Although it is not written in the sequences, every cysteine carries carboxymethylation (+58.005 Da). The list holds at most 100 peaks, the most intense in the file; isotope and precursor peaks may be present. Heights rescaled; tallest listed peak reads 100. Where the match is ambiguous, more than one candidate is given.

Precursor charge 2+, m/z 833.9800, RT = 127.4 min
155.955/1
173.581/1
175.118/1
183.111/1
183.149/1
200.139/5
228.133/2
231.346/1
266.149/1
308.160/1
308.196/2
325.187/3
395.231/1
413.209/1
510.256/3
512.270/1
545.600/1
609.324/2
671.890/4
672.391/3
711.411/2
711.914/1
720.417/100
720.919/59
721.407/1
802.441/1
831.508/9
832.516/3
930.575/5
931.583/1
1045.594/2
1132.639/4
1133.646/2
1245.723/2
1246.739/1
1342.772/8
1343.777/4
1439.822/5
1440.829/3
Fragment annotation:
- 175.12: y1
- 831.51: y7
- 930.58: y8
- 1045.59: y9
- 1132.64: y10
- 1245.72: y11
- 1342.77: y12
- 671.89: y12 2+
- 1439.82: y13
- 720.42: y13 2+
- 228.13: b2
- 325.19: b3
- 711.41: y13-H2O 2+
- 308.16: b3-NH3
- 200.14: a2
- 308.20: LPP internal
- 395.23: PPLS internal
- 510.26: PPLSD internal
- 512.27: PLSDV internal
- 609.32: PPLSDV internal
- 672.39: y12 2+ M+1
- 711.91: y13-H2O 2+ M+1
- 720.92: y13 2+ M+1
- 832.52: y7 M+1
- 931.58: y8 M+1
- 1133.65: y10 M+1
- 1343.78: y12 M+1
- 1440.83: y13 M+1
ID: NLPPLSDVPFSLIVR - 99%
Modified residues: none
Calculated monoisotopic mass: 1665.9454 Da
Mass error: +0.0 ppm
Matched intensity: 97%
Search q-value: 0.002
Organism: Sus scrofa
Termini: one end was not made by the enzyme

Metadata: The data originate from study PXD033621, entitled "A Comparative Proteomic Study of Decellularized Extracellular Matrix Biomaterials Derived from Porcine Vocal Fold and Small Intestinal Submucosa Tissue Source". The sample material stems from Sus scrofa. Conditions of this sample: material: vocal fold; treatment: decellularized. Enzyme used for proteolysis: trypsin. The mass spectrometer was Orbitrap Fusion.